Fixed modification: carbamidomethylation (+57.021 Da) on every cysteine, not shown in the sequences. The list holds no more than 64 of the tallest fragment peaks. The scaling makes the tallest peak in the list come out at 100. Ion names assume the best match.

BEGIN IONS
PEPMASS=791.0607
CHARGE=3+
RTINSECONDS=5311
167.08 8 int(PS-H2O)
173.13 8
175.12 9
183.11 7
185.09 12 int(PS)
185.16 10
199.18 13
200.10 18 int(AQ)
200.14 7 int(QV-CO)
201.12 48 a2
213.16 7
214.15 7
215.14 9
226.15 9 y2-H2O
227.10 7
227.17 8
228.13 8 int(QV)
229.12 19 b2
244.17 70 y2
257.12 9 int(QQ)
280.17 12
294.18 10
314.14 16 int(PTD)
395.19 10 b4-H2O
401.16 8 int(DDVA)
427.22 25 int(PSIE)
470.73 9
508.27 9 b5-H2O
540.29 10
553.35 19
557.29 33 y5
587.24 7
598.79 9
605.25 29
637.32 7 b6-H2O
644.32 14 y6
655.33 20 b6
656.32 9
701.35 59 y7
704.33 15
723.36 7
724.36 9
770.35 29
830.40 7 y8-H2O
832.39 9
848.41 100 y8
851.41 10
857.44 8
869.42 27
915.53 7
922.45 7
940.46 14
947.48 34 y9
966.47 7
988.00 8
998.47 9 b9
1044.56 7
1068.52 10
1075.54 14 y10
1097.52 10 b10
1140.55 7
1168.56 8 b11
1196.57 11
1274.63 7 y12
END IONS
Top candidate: DLPSIELDDVAQQVFGSPTDPK [secure]
Molecular formula: C104H163N25O38
Calculated mass: 2370.1591 Da
Mass error: +0.5 ppm
Bond coverage: 12 of 21
Order taken from the database: D1-L2, P3-E6, L7-D9, P18-D20, P21-K22

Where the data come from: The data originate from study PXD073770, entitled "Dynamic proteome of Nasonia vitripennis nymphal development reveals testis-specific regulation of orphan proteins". The sample was taken from Nasonia vitripennis. Protein cleavage by trypsin. The spectra were recorded on Q Exactive HF.